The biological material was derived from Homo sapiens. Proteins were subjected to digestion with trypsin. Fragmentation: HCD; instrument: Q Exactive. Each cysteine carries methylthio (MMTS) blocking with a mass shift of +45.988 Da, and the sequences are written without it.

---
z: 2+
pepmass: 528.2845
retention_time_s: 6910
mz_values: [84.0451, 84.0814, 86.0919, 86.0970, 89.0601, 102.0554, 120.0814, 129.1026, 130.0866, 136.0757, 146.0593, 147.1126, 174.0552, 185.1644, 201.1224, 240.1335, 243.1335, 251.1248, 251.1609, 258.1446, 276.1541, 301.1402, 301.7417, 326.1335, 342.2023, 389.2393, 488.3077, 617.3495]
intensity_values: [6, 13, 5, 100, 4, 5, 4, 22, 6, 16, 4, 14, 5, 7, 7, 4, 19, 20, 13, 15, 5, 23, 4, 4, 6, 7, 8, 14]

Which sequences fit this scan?
(pyro)-QDVIEVIEK
Assignment confidence: 99%

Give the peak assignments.
147.1126: y1, 276.1541: y2, 389.2393: y3, 488.3077: y4, 617.3495: y5, 326.1335: b3, 129.1026: y1-H2O, 130.0866: y1-NH3, 258.1446: y2-H2O, 84.0451: a1, 243.1335: int(IE), 342.2023: int(VIE), 84.0814: Imm-K-NH3, 86.0970: Imm-L/I, 102.0554: Imm-E

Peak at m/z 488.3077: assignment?
Peak m/z 488.3077 -> y4: the last 4 residues (VIEK), charge 1+.